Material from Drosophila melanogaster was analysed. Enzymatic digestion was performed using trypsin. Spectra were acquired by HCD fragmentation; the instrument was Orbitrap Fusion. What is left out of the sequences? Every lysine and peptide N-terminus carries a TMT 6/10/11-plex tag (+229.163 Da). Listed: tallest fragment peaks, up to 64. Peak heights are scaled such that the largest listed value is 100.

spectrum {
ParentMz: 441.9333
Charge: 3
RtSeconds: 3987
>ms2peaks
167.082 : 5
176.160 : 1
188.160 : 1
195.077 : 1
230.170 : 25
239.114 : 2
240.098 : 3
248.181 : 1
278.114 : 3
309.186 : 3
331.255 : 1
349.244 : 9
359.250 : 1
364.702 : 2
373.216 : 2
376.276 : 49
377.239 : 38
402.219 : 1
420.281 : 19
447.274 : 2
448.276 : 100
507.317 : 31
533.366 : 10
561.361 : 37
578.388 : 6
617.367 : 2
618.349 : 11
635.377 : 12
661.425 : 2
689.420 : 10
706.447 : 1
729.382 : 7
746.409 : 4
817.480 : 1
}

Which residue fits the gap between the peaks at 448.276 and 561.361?
Between the peaks lies a gap of 113.085, matching leucine or isoleucine (L/I), for which the residue mass is 113.084.

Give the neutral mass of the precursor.
M = (m/z − 1.00728) × 3 = 1322.778 Da.

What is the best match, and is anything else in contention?
FAIQQMK
Chance of being right: 99%
Not ruled out: -

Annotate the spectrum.
230.17 (intact tag), 349.24 (a1), 359.25 (y1-17), 376.28 (y1), 377.24 (b1), 420.28 (a2), 448.28 (b2), 507.32 (y2), 533.37 (a3), 561.36 (b3), 617.37 (y3-18), 618.35 (y3-17), 635.38 (y3), 661.43 (a4), 689.42 (b4), 746.41 (y4-17), 817.48 (b5)